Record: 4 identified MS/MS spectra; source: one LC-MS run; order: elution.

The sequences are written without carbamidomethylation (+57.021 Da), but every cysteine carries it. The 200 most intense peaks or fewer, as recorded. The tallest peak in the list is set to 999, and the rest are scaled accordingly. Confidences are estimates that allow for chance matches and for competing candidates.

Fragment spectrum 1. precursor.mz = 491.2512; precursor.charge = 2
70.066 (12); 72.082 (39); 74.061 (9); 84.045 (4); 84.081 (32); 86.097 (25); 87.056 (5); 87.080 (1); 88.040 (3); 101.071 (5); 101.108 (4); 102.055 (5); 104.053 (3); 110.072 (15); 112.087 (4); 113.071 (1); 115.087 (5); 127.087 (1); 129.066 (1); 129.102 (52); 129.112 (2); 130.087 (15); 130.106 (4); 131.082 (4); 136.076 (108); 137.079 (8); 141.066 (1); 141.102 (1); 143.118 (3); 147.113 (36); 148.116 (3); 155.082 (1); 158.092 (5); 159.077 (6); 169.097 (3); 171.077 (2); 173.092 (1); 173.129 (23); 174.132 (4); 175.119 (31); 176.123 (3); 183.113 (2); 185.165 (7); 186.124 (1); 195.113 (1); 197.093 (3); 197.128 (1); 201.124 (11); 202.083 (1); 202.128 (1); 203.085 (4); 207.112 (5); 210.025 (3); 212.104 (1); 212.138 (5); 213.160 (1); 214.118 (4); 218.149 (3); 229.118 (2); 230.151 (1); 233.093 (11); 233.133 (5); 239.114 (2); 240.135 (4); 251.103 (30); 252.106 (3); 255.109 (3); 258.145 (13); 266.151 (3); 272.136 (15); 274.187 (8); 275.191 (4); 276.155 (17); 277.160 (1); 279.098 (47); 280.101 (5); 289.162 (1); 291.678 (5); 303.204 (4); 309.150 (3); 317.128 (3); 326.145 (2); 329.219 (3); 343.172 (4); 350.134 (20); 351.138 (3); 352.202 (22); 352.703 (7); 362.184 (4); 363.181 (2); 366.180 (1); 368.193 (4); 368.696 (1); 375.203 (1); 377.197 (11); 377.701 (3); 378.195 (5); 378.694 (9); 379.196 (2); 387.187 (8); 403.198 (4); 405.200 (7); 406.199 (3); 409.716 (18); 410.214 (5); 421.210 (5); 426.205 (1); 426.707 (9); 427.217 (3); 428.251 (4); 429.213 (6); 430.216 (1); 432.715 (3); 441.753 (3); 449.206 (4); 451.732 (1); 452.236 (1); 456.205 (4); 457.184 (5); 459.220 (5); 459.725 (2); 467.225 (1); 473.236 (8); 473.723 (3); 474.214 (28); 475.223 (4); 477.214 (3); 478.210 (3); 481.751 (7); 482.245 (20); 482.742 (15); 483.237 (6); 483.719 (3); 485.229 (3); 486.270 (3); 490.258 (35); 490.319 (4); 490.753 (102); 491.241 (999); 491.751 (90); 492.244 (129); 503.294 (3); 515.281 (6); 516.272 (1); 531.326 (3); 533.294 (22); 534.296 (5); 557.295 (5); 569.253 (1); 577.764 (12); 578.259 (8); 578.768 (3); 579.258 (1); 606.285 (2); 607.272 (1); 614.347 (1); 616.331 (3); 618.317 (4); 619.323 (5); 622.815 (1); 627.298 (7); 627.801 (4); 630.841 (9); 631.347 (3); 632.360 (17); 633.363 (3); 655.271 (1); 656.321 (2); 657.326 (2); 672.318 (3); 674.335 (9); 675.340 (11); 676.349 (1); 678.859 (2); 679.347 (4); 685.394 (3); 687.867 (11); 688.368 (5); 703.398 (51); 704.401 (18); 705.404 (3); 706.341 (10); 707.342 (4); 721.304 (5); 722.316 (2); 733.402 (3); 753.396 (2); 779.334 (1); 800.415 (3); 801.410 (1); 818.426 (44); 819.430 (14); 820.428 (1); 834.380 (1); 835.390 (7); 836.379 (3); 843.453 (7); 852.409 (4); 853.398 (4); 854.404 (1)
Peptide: YDAVKEEK (99%)
Bonds covered: 7 of 7 | From protein: Intermembrane lipid transfer protein VPS13C (VPS13C, Q709C8) | Organism: Homo sapiens | Measured neutral mass: 980.488 Da
Ions assigned: {"147.113": "y1", "276.155": "y2", "405.200": "y3", "533.294": "y4", "632.360": "y5", "703.398": "y6", "352.202": "y6++", "818.426": "y7", "409.716": "y7++", "279.098": "b2", "350.134": "b3", "449.206": "b4", "706.341": "b6", "835.390": "b7", "129.102": "y1-H2O", "130.087": "y1-NH3", "258.145": "y2-H2O", "387.187": "y3-H2O", "515.281": "y4-H2O", "516.272": "y4-NH3", "614.347": "y5-H2O", "685.394": "y6-H2O", "800.415": "y7-H2O", "251.103": "a2", "421.210": "a4", "482.245": "prec-H2O++", "428.251": "int AVKE", "72.082": "imm(V)", "84.045": "imm(E-H2O)", "84.081": "imm(K-NH3)", "88.040": "imm(D)", "101.108": "imm(K)", "102.055": "imm(E)", "136.076": "imm(Y)", "130.106": "y1-H2O M+1", "137.079": "imm(Y) M+1", "148.116": "y1 M+1", "252.106": "a2 M+1", "277.160": "y2 M+1", "280.101": "b2 M+1", "351.138": "b3 M+1", "352.703": "y6++ M+1", "406.199": "y3 M+1", "410.214": "y7++ M+1", "482.742": "prec-H2O++ M+1", "534.296": "y4 M+1", "633.363": "y5 M+1", "704.401": "y6 M+1", "705.404": "y6 M+2", "707.342": "b6 M+1", "819.430": "y7 M+1", "820.428": "y7 M+2"}

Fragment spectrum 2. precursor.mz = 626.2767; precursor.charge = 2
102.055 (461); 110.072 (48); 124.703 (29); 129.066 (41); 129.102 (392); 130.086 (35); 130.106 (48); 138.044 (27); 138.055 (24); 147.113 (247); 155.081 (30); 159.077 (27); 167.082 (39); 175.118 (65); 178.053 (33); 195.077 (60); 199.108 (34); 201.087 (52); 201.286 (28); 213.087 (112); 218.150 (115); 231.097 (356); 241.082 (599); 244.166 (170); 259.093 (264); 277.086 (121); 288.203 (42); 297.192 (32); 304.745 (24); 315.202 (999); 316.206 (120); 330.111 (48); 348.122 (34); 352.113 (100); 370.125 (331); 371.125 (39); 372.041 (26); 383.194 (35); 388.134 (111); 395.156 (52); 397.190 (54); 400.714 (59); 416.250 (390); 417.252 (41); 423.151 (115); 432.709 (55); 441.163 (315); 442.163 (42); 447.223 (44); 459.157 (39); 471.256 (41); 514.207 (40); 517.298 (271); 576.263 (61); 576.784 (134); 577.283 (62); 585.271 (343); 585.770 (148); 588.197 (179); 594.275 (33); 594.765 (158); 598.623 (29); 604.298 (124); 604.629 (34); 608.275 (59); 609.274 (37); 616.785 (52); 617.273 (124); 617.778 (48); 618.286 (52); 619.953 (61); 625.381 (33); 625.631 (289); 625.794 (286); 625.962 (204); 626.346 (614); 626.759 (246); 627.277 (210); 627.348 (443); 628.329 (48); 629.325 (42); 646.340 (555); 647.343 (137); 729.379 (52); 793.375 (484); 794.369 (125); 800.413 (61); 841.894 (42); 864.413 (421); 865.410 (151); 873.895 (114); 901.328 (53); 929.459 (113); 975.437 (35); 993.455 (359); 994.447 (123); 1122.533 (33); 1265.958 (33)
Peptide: EEEAM[Oxidation]ETTPAK (99%)
Bonds covered: 9 of 10 | From protein: Nucleolin (NCL, P19338) | Organism: Homo sapiens | Measured neutral mass: 1250.539 Da
Ions assigned: {"147.113": "y1", "218.150": "y2", "315.202": "y3", "416.250": "y4", "517.298": "y5", "646.340": "y6", "793.375": "y7", "397.190": "y7++", "864.413": "y8", "432.709": "y8++", "993.455": "y9", "259.093": "b2", "388.134": "b3", "129.102": "y1-H2O", "130.086": "y1-NH3", "297.192": "y3-H2O", "628.329": "y6-H2O", "729.379": "y7-CH4SO", "800.413": "y8-CH4SO", "400.714": "y8-CH4SO++", "929.459": "y9-CH4SO", "975.437": "y9-H2O", "241.082": "b2-H2O", "370.125": "b3-H2O", "441.163": "b4-H2O", "588.197": "b5-H2O", "102.055": "a1", "231.097": "a2", "594.275": "prec-CH4SO++", "617.273": "prec-H2O++", "199.108": "int TP", "201.087": "int EA", "277.086": "int M[Oxidation]E", "330.111": "int EAM[Oxidation]-H2O", "348.122": "int EAM[Oxidation]", "130.106": "y1-H2O M+1", "316.206": "y3 M+1", "371.125": "b3-H2O M+1", "417.252": "y4 M+1", "442.163": "b4-H2O M+1", "617.778": "prec-H2O++ M+1", "647.343": "y6 M+1", "865.410": "y8 M+1"}

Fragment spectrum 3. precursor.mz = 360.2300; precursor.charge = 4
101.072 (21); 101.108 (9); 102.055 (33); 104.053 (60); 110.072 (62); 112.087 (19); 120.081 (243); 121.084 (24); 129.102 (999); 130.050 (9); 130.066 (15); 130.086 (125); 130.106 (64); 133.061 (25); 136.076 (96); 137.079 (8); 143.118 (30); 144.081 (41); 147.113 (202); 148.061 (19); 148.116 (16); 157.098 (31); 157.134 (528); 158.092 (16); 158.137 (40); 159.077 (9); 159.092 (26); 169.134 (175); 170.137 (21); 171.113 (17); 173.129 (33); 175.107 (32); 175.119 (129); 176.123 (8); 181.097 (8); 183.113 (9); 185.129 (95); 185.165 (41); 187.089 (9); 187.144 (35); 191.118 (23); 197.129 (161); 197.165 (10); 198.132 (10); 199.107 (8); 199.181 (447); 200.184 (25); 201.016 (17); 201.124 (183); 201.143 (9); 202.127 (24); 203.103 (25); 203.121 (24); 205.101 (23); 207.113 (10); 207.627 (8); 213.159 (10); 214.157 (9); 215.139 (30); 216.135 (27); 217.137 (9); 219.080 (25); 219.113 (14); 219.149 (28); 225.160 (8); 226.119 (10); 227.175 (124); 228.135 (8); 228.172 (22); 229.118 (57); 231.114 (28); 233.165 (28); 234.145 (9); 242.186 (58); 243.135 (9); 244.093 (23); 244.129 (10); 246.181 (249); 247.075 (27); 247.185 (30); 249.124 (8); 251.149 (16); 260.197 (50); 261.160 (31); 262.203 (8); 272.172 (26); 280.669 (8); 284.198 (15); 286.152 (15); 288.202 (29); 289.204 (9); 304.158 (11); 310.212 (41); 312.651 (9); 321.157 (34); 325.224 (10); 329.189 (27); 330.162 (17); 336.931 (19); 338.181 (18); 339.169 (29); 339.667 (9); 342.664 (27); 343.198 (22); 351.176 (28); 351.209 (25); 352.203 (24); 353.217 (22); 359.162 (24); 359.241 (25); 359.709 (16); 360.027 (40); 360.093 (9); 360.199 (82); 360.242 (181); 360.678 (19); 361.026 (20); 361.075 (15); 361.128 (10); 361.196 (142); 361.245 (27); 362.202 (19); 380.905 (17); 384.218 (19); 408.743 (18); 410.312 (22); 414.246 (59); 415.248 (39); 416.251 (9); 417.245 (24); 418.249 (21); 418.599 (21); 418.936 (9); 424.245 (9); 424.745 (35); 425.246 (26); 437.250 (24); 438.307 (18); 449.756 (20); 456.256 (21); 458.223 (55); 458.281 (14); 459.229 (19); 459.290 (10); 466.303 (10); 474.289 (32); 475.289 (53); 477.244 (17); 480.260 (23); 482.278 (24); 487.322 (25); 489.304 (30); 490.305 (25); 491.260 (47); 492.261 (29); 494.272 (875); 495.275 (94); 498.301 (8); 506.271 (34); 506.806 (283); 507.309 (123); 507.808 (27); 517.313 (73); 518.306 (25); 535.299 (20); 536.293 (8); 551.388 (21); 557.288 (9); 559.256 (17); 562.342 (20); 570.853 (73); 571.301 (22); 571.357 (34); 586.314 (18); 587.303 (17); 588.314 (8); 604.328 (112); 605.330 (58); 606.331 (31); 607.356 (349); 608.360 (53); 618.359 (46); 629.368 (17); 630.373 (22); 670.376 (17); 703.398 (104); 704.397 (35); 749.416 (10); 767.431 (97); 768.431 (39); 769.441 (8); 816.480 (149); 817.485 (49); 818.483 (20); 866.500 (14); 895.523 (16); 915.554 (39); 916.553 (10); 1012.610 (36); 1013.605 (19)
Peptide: AIIKPVIVDKDVK (90%)
Bonds covered: 10 of 12 | From protein: Leucine zipper protein 1 (LUZP1, Q86V48) | Organism: Homo sapiens | Measured neutral mass: 1436.891 Da
Ions assigned: {"147.113": "y1", "246.181": "y2", "489.304": "y4", "604.328": "y5", "703.398": "y6", "352.203": "y6++", "816.480": "y7", "408.743": "y7++", "915.554": "y8", "458.281": "y8++", "1012.610": "y9", "506.806": "y9++", "570.853": "y10++", "380.905": "y10+++", "418.599": "y11+++", "185.129": "b2", "129.102": "y1-H2O", "130.086": "y1-NH3", "228.172": "y2-H2O", "343.198": "y3-H2O", "586.314": "y5-H2O", "587.303": "y5-NH3", "562.342": "y10-NH3++", "466.303": "b9-H2O++", "157.134": "a2", "310.212": "int PVI", "325.224": "int KPV", "438.307": "int IKPV", "458.223": "int VDKD", "101.108": "imm(K)", "148.116": "y1 M+1", "158.137": "a2 M+1", "247.185": "y2 M+1", "418.936": "y11+++ M+1", "459.229": "int VDKD M+1", "507.309": "y9++ M+1", "507.808": "y9++ M+2", "571.357": "y10++ M+1", "605.330": "y5 M+1", "606.331": "y5 M+2", "704.397": "y6 M+1", "817.485": "y7 M+1", "818.483": "y7 M+2", "916.553": "y8 M+1", "1013.605": "y9 M+1"}

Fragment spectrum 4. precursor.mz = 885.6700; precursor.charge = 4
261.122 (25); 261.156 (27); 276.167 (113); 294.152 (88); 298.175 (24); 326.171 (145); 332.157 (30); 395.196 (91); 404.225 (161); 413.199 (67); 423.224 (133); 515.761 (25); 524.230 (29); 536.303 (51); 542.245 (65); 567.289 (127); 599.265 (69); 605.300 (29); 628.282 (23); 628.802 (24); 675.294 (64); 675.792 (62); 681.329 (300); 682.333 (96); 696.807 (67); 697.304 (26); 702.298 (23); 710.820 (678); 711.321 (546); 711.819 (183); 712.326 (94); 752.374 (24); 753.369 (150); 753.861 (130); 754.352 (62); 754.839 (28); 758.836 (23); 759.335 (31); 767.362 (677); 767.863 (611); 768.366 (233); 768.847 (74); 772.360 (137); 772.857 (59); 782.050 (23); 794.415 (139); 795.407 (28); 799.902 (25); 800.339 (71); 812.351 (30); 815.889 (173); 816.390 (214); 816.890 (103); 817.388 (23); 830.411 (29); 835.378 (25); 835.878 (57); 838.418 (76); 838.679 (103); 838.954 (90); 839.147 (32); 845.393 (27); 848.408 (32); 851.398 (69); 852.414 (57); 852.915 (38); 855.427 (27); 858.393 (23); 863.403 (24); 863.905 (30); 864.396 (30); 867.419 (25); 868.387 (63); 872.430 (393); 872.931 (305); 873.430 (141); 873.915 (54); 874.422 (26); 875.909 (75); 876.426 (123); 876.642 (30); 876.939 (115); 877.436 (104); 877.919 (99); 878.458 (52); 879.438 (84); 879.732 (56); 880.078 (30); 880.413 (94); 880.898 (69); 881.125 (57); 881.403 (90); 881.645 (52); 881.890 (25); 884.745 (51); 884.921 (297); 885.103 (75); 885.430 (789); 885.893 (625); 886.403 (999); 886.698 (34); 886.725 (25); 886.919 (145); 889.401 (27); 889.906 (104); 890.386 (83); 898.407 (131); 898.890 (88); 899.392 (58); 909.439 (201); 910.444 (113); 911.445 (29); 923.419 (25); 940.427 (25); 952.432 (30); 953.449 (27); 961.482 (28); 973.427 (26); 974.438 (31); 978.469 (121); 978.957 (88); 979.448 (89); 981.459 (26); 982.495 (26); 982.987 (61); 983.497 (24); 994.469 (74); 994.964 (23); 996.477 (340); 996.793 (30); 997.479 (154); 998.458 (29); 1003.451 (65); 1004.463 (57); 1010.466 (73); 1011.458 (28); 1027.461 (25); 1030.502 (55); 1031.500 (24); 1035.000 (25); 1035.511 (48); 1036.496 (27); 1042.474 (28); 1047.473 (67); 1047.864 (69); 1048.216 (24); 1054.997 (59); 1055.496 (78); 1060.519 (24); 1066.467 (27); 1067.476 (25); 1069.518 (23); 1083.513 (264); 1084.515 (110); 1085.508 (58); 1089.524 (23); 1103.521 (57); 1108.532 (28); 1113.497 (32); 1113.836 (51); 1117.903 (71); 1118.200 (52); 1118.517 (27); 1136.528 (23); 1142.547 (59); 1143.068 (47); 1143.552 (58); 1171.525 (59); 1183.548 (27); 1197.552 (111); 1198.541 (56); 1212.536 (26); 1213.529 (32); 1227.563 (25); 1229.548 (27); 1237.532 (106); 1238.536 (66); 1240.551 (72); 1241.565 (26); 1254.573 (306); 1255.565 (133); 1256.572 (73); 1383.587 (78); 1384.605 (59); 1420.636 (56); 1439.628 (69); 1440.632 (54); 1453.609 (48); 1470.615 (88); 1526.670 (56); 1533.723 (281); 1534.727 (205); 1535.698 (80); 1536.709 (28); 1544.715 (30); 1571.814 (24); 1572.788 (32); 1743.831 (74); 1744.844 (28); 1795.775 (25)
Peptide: GHVTWSFHGPENAIPIPDLSEGNSSDINYQTR isolated at M+1 (90%)
Bonds covered: 21 of 31 | From protein: Tyrosine-protein phosphatase non-receptor type 12 (PTPN12, Q05209) | Organism: Homo sapiens | Measured neutral mass: 3538.651 Da (M+1 peak)
Ions assigned: {"276.167": "y2", "404.225": "y3", "567.289": "y4", "681.329": "y5", "794.415": "y6", "909.439": "y7", "996.477": "y8", "1083.513": "y9", "542.245": "y9++", "1197.552": "y10", "599.265": "y10++", "1254.573": "y11", "1383.587": "y12", "1470.615": "y13", "1795.775": "y16", "898.407": "y16++", "294.152": "b3", "395.196": "b4", "952.432": "b8", "675.294": "b12++", "1420.636": "b13", "710.820": "b13++", "1533.723": "b14", "767.362": "b14++", "815.889": "b15++", "1743.831": "b16", "872.430": "b16++", "978.469": "b18++", "1035.000": "b19++", "1143.068": "b21++", "848.408": "b24+++", "953.449": "b27+++", "332.157": "y5-H2O++", "1066.467": "y9-NH3", "1237.532": "y11-NH3", "1453.609": "y13-NH3", "889.401": "y16-H2O++", "889.906": "y16-NH3++", "994.469": "y18-H2O++", "702.298": "b13-NH3++", "758.836": "b14-NH3++", "863.905": "b16-NH3++", "1069.518": "b20-H2O++", "326.171": "int IPD", "413.199": "int PDLS", "423.224": "int PIPD", "536.303": "int PIPDL", "675.792": "b12++ M+1", "682.333": "y5 M+1", "711.321": "b13++ M+1", "711.819": "b13++ M+2", "712.326": "b13++ M+3", "759.335": "b14-NH3++ M+1", "767.863": "b14++ M+1", "768.366": "b14++ M+2", "816.390": "b15++ M+1", "816.890": "b15++ M+2", "817.388": "b15++ M+3", "872.931": "b16++ M+1", "873.430": "b16++ M+2", "910.444": "y7 M+1", "911.445": "y7 M+2", "994.964": "y18-H2O++ M+1", "997.479": "y8 M+1", "1067.476": "y9-NH3 M+1", "1084.515": "y9 M+1", "1238.536": "y11-NH3 M+1", "1534.727": "b14 M+1", "1744.844": "b16 M+1"}

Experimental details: The sample comes from Homo sapiens. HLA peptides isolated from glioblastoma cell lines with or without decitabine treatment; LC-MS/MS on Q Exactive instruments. Conditions of this sample: material: glioblastoma cell line cells. Precursor fragmentation: HCD.